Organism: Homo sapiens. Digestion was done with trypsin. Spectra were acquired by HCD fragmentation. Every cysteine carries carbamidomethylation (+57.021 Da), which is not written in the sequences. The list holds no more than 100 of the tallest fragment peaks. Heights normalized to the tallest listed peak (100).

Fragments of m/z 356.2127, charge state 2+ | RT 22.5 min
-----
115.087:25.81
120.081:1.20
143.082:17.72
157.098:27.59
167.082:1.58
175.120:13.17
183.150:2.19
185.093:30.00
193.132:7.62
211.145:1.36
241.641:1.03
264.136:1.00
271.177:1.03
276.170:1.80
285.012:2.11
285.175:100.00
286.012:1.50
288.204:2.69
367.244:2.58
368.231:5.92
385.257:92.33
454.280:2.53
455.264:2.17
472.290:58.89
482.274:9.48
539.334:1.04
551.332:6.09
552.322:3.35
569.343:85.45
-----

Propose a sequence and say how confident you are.
AAPSPIR (0.95)

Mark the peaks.
| m/z | ion |
|---|---|
| 175.120 | y1 |
| 288.204 | y2 |
| 385.257 | y3 |
| 472.290 | y4 |
| 569.343 | y5 |
| 285.175 | y5++ |
| 143.082 | b2 |
| 271.177 | y2-NH3 |
| 367.244 | y3-H2O |
| 368.231 | y3-NH3 |
| 454.280 | y4-H2O |
| 455.264 | y4-NH3 |
| 551.332 | y5-H2O |
| 552.322 | y5-NH3 |
| 276.170 | y5-H2O++ |
| 115.087 | a2 |
| 157.098 | int(PS-CO) |
| 167.082 | int(PS-H2O) |
| 183.150 | int(PI-CO) |
| 185.093 | int(PS) |
| 211.145 | int(PI) |